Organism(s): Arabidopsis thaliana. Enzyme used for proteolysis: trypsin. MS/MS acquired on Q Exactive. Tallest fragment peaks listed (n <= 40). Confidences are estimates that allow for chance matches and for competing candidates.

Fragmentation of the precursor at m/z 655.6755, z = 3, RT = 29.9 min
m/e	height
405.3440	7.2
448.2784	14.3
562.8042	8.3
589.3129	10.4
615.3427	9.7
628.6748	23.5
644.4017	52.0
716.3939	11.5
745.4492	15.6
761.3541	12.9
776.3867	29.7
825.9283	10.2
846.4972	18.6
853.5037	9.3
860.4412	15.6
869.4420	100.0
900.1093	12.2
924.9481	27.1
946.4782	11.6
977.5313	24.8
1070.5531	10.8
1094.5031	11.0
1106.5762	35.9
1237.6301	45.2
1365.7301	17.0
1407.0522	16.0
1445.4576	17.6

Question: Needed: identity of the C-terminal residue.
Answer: K (lysine).

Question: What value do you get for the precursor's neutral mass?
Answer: Subtract 1.00728 from the m/z and multiply the result by 3: 1964.005 Da.

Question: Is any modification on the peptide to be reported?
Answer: None.

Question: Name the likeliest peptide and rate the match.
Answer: VQSVGEKMEMTTPVITSK, probability 0.99

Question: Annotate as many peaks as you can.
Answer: 869.4420: y16^2, 644.4017: y6, 1237.6301: y11, 1106.5762: y10, 776.3867: y14^2, 924.9481: y17-17^2, 977.5313: y9, 846.4972: y8, 1365.7301: y12, 745.4492: y7, 860.4412: y16-18^2, 448.2784: y4, 825.9283: y15^2